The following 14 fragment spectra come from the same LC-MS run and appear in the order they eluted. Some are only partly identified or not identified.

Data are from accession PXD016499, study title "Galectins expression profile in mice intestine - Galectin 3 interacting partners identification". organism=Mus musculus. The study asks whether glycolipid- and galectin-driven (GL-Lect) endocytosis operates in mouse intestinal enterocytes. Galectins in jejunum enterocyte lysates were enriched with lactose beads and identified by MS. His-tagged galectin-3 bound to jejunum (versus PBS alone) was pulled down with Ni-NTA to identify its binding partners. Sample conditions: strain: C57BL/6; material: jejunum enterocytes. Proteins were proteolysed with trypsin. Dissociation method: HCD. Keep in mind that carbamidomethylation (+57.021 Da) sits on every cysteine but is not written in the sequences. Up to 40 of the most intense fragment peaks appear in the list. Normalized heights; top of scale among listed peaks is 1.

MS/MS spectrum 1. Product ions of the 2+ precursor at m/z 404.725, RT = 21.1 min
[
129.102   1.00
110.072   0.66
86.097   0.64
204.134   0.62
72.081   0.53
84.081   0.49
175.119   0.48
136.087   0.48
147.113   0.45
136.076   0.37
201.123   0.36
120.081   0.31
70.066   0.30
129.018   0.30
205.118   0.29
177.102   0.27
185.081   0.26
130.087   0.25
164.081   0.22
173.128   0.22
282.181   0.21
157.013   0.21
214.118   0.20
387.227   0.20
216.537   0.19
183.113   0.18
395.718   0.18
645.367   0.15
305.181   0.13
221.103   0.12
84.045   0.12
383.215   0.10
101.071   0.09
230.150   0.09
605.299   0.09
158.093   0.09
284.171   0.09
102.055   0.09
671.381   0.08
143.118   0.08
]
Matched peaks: nothing assigned
Top hit: unidentified

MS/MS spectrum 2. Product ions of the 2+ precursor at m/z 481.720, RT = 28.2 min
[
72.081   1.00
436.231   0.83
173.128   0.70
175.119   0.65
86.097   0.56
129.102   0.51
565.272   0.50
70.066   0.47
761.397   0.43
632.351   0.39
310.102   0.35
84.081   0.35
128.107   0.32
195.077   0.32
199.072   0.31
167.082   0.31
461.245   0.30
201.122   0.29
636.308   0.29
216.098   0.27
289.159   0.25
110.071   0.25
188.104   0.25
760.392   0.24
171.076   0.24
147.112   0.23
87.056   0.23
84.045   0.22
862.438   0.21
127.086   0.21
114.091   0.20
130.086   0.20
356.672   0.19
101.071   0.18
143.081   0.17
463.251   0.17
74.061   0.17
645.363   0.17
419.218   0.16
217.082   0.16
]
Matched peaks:
175.119 y1
289.159 y2
436.231 y3
565.272 y4
636.308 y5
195.077 b2-NH3
310.102 b3-NH3
127.086 a1
84.045 imm(E-H2O)
87.056 imm(N)
101.071 imm(Q)
Top hit: (+26.02)-QGDAEFNR - tentative

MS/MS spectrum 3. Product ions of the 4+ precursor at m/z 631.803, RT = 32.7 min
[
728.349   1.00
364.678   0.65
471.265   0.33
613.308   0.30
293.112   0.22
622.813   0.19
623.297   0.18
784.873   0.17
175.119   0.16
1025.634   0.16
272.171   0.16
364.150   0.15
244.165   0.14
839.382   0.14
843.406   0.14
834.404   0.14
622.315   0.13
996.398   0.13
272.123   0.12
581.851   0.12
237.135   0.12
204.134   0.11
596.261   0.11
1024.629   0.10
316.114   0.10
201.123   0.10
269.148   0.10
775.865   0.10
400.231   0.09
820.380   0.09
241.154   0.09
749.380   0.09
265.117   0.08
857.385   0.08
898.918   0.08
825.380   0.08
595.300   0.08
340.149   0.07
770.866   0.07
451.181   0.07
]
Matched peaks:
175.119 y1
272.171 y2
400.231 y3
471.265 y4
728.349 y6
364.678 y6++
857.385 y7
272.123 b3
784.873 b16++
834.404 b17++
898.918 b18++
839.382 y7-H2O
596.261 b6-H2O
775.865 b16-H2O++
Top hit: EAALNDKKPGPGM(+15.99)N(+0.98)GAVEPCAQPR - leaning or EAALN(+0.98)DKKPGPGM(+15.99)NGAVEPCAQPR - doubtful or EAALN(+0.98)DKKP(+15.99)GPGMNGAVEPCAQPR - doubtful or EAALN(+0.98)DKKPGP(+15.99)GMNGAVEPCAQPR - doubtful

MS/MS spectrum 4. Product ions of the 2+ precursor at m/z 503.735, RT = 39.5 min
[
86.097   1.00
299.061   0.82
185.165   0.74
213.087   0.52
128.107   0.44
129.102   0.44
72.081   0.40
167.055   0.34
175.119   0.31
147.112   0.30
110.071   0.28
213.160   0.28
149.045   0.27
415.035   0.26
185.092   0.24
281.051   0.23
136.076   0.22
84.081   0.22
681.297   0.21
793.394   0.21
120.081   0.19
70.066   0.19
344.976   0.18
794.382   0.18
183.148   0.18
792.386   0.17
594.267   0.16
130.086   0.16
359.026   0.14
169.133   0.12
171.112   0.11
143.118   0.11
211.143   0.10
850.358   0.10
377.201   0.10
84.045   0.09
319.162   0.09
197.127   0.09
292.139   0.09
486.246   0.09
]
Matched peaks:
175.119 y1
594.267 y6
681.297 y7
794.382 y8
213.087 b2
70.066 a1
185.092 a2
86.097 imm(L/I)
Top hit: (+26.02)-ADLSGMSGSR - doubtful

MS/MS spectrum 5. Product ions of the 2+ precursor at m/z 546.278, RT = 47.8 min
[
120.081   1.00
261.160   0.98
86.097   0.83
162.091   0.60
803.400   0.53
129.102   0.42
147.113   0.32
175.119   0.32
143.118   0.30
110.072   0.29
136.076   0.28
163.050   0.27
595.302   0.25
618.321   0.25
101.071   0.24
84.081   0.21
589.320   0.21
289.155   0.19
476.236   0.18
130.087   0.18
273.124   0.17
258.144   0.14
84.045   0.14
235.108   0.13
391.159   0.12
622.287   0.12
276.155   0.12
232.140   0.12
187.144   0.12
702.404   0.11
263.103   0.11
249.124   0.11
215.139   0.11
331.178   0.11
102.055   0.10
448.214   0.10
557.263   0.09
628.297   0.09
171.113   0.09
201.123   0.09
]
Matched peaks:
175.119 y1
232.140 y2
448.214 y4
618.321 y6
803.400 y8
289.155 b2
261.160 a2
258.144 GLS internal
84.045 imm(E-H2O)
86.097 imm(L/I)
101.071 imm(Q)
102.055 imm(E)
136.076 imm(Y)
Top hit: (+26.02)-VYGQGLSEGR - leaning

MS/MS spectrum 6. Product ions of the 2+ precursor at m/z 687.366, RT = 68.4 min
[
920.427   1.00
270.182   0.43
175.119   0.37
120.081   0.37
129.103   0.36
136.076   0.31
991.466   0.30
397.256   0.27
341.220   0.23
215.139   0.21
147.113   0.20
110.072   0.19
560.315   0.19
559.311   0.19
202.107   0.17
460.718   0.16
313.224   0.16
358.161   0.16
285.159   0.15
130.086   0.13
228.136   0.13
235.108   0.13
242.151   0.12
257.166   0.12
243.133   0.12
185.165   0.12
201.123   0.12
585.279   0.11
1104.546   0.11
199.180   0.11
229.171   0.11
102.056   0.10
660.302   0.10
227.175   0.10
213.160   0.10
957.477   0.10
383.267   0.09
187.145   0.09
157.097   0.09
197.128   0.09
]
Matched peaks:
175.119 y1
920.427 y7
460.718 y7++
991.466 y8
1104.546 y9
157.097 b2
270.182 b3
383.267 b4
585.279 y4-H2O
129.103 a2
185.165 VI-CO internal
199.180 IL-CO internal
213.160 VI internal
227.175 IL internal
102.056 imm(E)
136.076 imm(Y)
Top hit: GVILAPYGPEW(+15.99)R - leaning or GVILAPYGP(+15.99)EWR - doubtful

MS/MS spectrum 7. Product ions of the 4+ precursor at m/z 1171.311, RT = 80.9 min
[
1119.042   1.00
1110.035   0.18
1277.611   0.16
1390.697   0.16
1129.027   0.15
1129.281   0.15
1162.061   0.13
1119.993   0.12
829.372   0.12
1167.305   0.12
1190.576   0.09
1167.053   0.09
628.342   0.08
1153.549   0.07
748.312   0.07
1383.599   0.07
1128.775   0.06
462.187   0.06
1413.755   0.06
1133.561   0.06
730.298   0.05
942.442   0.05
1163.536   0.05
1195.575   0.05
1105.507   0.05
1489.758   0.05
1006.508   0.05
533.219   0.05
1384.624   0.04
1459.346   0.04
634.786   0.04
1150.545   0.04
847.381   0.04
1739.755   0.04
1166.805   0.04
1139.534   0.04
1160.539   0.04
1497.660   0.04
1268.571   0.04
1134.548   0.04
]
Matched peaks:
942.442 y8
1105.507 y9
1268.571 y10
634.786 y10++
1383.599 y11
1739.755 y14
1166.805 parent-H2O++++
1167.053 parent-NH3++++
1167.305 parent-NH3++++ M+1
Top hit: (+42.01)-KHEAFESDLAAHQDRVEQIAAIAQELNELDYYDSHNVNTR - doubtful

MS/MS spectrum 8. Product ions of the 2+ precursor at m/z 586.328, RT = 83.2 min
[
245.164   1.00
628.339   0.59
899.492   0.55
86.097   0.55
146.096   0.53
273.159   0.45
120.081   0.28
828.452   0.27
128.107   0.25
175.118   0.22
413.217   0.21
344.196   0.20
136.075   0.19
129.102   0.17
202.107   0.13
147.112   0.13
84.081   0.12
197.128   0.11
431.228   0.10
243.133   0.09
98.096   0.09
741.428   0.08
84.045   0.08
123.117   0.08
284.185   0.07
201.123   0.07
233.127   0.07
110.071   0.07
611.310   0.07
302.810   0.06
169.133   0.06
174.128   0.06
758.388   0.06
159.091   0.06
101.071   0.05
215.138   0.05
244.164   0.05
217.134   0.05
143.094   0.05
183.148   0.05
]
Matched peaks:
175.118 y1
628.339 y5
741.428 y6
828.452 y7
899.492 y8
273.159 b2
344.196 b3
431.228 b4
611.310 y5-NH3
413.217 b4-H2O
98.096 a1
245.164 a2
201.123 SL internal
84.045 imm(E-H2O)
86.097 imm(L/I)
101.071 imm(Q)
120.081 imm(F)
Top hit: (+26.02)-VFASLPQVER - leaning

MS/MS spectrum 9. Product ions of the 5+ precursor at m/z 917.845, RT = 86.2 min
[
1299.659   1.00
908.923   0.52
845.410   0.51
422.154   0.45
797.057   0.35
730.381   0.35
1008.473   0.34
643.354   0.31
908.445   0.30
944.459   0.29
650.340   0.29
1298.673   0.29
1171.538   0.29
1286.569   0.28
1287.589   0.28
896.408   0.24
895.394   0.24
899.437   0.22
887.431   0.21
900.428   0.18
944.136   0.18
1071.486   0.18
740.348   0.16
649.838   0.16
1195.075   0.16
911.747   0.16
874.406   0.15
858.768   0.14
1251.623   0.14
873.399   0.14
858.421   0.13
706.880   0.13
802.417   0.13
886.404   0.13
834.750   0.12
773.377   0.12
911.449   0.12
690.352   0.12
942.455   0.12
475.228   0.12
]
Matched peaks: nothing assigned
Top hit: no reliable match

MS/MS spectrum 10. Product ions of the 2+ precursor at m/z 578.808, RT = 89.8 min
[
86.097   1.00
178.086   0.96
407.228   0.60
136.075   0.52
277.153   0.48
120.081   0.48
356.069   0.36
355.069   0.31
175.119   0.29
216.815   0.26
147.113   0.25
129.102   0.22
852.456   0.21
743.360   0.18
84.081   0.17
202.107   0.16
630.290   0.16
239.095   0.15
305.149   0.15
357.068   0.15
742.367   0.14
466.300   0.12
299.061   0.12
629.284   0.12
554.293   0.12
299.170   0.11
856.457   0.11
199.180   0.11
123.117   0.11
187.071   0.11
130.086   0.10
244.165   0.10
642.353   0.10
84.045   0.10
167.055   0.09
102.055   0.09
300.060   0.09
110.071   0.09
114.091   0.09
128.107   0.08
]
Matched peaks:
147.113 y1
407.228 y3
554.293 y4
852.456 y7
305.149 b2
129.102 y1-H2O
130.086 y1-NH3
178.086 a1
277.153 a2
299.170 ANL internal
84.081 imm(K-NH3)
86.097 imm(L/I)
120.081 imm(F)
136.075 imm(Y)
Top hit: (+42.01)-YVANLFPYK - fairly confident
Chemical formula: C58H81N11O14

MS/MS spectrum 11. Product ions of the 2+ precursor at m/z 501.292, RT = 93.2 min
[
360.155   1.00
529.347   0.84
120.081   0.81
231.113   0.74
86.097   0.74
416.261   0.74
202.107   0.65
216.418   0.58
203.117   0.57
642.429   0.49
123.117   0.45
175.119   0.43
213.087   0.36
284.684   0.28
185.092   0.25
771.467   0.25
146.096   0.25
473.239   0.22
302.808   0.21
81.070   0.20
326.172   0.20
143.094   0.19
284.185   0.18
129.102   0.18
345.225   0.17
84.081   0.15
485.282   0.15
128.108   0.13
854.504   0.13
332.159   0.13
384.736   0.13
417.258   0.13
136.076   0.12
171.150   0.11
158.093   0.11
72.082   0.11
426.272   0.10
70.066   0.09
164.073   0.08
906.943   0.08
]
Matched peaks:
175.119 y1
345.225 y3
416.261 y4
529.347 y5
642.429 y6
771.467 y7
231.113 b2
360.155 b3
473.239 b4
158.093 y1-NH3
146.096 a1
203.117 a2
332.159 a3
72.082 imm(V)
86.097 imm(L/I)
120.081 imm(F)
Top hit: (+26.02)-FGELLAAVR - leaning

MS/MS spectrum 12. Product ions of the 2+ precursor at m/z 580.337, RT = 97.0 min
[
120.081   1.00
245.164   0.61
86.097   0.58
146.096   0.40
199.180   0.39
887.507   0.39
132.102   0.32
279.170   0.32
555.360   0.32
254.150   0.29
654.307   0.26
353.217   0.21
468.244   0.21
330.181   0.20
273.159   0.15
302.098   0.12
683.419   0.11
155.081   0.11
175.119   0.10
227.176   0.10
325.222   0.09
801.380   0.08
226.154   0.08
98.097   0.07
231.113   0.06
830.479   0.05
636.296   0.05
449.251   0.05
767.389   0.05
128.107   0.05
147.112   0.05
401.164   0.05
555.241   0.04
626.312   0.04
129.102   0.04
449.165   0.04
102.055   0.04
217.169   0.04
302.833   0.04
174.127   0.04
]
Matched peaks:
175.119 y1
555.360 y5
683.419 y6
830.479 y7
887.507 y8
273.159 b2
330.181 b3
98.097 a1
245.164 a2
86.097 imm(L/I)
120.081 imm(F)
Top hit: (+26.02)-VFGFQPLAVR - leaning

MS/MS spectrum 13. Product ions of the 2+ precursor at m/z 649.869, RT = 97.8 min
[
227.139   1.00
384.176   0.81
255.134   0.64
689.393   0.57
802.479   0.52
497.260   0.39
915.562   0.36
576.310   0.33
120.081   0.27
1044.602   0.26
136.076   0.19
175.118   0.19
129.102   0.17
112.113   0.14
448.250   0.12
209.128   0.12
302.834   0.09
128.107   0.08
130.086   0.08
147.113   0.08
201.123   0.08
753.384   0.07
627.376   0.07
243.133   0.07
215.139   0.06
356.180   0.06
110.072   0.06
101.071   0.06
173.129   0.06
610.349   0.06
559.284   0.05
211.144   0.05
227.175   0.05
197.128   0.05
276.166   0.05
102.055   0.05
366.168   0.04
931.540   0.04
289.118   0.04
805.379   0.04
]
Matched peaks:
175.118 y1
276.166 y2
448.250 y4
576.310 y5
689.393 y6
802.479 y7
915.562 y8
1044.602 y9
255.134 b2
384.176 b3
497.260 b4
610.349 b5
559.284 y5-NH3
366.168 b3-H2O
227.139 a2
356.180 a3
215.139 LE-CO internal
227.175 LL internal
243.133 LE internal
101.071 imm(Q)
102.055 imm(E)
Top hit: (+26.02)-DLELLIQTATR - fairly confident

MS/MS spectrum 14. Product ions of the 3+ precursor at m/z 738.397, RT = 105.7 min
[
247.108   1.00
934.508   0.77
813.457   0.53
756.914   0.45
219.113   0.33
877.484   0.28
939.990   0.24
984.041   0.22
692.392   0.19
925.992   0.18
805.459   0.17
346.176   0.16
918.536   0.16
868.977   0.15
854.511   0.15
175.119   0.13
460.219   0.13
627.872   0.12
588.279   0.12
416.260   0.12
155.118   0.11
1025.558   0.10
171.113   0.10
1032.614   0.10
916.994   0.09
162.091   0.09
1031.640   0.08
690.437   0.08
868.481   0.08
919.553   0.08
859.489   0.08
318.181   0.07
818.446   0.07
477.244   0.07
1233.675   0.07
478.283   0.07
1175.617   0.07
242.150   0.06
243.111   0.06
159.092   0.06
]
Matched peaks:
175.119 y1
416.260 y4
854.511 y8
627.872 y11++
692.392 y12++
756.914 y13++
813.457 y14++
877.484 y15++
934.508 y16++
984.041 y17++
247.108 b2
346.176 b3
460.219 b4
588.279 b5
868.481 y15-H2O++
868.977 y15-NH3++
162.091 a1
219.113 a2
318.181 a3
171.113 GL internal
242.150 QL internal
243.111 NQ internal
Top hit: (+26.02)-YGVNQLEEMLRPLVEAGLR - fairly confident